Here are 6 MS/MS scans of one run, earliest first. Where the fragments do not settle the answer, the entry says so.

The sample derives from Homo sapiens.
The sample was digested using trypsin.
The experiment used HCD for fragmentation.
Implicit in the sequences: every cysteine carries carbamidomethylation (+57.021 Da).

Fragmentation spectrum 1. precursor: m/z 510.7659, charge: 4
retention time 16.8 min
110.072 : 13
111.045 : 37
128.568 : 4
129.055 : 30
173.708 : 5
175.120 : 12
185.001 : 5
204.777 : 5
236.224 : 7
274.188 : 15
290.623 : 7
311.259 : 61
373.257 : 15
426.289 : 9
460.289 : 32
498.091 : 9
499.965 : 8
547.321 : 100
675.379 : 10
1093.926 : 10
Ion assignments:
175.120: y1 +R
274.188: y2 +V
373.257: y3 +V
460.289: y4 +S
547.321: y5 +S
675.379: y6 +Q
110.072: immonium H
Plausible peptides:
  HNLRQRESSQEQSSVVR	90%
Cleavages seen: 6 of 16; Measured neutral mass: 2039.034 Da; Residues whose order the peaks leave open: H1-E11

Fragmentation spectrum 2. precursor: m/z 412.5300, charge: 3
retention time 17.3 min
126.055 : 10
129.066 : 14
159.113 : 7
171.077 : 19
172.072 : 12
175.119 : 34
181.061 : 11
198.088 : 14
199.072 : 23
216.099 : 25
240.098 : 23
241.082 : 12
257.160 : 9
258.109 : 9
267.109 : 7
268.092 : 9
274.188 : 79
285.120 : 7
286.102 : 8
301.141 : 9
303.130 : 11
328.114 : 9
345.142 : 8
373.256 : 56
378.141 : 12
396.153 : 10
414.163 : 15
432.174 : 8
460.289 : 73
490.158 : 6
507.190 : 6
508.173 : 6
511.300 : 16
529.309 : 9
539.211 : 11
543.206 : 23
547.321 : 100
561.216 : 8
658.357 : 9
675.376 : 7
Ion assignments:
175.119: y1 +R
274.188: y2 +V
373.256: y3 +V
460.289: y4 +S
547.321: y5 +S
675.376: y6 +Q
432.174: b4
561.216: b5 +E
257.160: y2-NH3
529.309: y5-H2O
658.357: y6-NH3
199.072: b2-H2O
286.102: b3-H2O
414.163: b4-H2O
543.206: b5-H2O
198.088: internal SQ-H2O
216.099: internal SQ
240.098: internal QE-H2O
258.109: internal QE
285.120: internal SSQ-H2O
303.130: internal SSQ
345.142: internal SQE
Plausible peptides:
  ESSQEQSSVVR	90%
Cleavages seen: 7 of 10; Measured neutral mass: 1234.568 Da; Residues whose order the peaks leave open: E1-Q4

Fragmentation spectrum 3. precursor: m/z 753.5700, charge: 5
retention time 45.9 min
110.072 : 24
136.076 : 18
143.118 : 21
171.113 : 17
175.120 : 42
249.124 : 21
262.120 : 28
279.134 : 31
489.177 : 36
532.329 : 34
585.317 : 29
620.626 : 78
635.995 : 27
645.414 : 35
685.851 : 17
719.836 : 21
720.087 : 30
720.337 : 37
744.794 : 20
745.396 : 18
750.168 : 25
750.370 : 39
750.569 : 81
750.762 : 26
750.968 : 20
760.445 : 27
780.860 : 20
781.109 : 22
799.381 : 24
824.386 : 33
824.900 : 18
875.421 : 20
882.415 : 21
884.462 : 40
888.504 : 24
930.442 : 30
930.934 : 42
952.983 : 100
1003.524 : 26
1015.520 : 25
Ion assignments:
175.120: y1 +R
532.329: y4 +MLL
645.414: y5 +I
760.445: y6 +D
888.504: y7 +Q
1003.524: y8 +D
824.386: y14^2
930.442: y16^2 +PD
620.626: y16^3
884.462: b16^2
952.983: b17^2 +H
875.421: b24^3
750.168: precursor-NH3^5
143.118: internal AV-CO
171.113: internal AV
110.072: immonium H
136.076: immonium Y
750.370: precursor-NH3^5 isotope
750.569: precursor-NH3^5 2nd isotope
Plausible peptides:
  (-17.03)-QRESSQEQSSVVRAVIHPDYDAASHDQDIMLLR	90%
Cleavages seen: 10 of 32; Measured neutral mass: 3762.814 Da; Residues whose order the peaks leave open: Q1-I16, P18-D19, Y20-S24, M30-L32

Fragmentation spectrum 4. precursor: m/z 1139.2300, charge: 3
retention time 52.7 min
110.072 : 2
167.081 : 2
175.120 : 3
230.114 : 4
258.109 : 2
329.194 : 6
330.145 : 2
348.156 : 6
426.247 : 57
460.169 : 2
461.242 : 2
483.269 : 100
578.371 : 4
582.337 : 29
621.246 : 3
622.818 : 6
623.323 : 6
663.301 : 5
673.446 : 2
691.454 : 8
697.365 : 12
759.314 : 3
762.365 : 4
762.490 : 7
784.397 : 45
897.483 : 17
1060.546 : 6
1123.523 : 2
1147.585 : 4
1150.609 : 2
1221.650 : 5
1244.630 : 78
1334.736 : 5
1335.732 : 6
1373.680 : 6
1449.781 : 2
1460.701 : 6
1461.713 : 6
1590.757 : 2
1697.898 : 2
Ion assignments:
175.120: y1 +R
329.194: y3 +PG
426.247: y4 +P
483.269: y5 +G
582.337: y6 +V
697.365: y7 +D
784.397: y8 +S
897.483: y9 +I
1060.546: y10 +Y
1147.585: y11 +S
1244.630: y12 +P
622.818: y12^2
1373.680: y13 +E
1460.701: y14 +S
578.371: b5
691.454: b6 +L
762.490: b7 +A
1150.609: b11
1221.650: b12 +A
1334.736: b13 +L
673.446: b6-H2O
230.114: internal TQ
258.109: internal QE
330.145: internal PSY-H2O
348.156: internal PSY
461.242: internal PSYI
663.301: internal PSYISD
110.072: immonium H
623.323: y12^2 isotope
1335.732: b13 isotope
1461.713: y14 isotope
Plausible peptides:
  ILHTLLASGEDALDFTQESEPSYISDVGPPGR picked at isotope +1	85%
Cleavages seen: 19 of 31; Measured neutral mass: 3414.668 Da (M+1 peak); Residues whose order the peaks leave open: I1-L5, S8-D11, D14-E18, P30-G31

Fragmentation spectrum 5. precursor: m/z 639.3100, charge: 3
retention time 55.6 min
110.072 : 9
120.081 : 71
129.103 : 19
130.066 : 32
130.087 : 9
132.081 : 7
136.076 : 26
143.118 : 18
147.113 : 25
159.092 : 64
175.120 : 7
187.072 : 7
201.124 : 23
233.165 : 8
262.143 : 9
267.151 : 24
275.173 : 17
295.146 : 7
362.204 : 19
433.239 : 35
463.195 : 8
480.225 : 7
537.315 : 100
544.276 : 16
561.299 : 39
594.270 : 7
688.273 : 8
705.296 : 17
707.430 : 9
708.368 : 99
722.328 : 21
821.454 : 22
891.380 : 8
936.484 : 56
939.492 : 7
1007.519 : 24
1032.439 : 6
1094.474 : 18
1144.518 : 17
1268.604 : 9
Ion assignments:
147.113: y1 +K
275.173: y3 +GA
362.204: y4 +S
433.239: y5 +A
561.299: y6 +Q
708.368: y7 +F
821.454: y8 +I
936.484: y9 +D
1007.519: y10 +A
295.146: b2 +FF
480.225: b4 +NA
594.270: b5 +N
722.328: b6 +Q
1094.474: b9 +WAD
129.103: y1-H2O
130.087: y1-NH3
201.124: y2-NH3
544.276: y6-NH3
463.195: b4-NH3
705.296: b6-NH3
891.380: b7-NH3
267.151: a2
187.072: internal AD
120.081: immonium F
159.092: immonium W
Plausible peptides:
  FFNANQWADIFQASGAK picked at isotope +1	90%
Cleavages seen: 13 of 16; Measured neutral mass: 1914.908 Da (M+1 peak); Residues whose order the peaks leave open: N3-A4, G15-A16

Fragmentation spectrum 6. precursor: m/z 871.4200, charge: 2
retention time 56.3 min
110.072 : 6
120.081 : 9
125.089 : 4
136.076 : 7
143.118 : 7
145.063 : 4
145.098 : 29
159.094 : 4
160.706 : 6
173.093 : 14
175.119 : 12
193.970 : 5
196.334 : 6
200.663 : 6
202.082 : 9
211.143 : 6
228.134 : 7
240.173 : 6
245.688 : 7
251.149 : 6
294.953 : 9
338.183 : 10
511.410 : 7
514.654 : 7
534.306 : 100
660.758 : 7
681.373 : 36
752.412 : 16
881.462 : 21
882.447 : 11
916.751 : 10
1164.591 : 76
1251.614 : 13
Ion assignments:
175.119: y1 +R
338.183: y2 +Y
534.306: y4 +PV
681.373: y5 +F
752.412: y6 +A
881.462: y7 +E
1164.591: y9 +PW
1251.614: y10 +S
120.081: immonium F
136.076: immonium Y
159.094: immonium W
Plausible peptides:
  FDLN(+0.98)SPWEAFPVYR	75%
  FDLNSPWEAFPVYR picked at isotope +1	20%
The extra dalton could be deamidation or an isotope peak.
Measured neutral mass: 1740.825 Da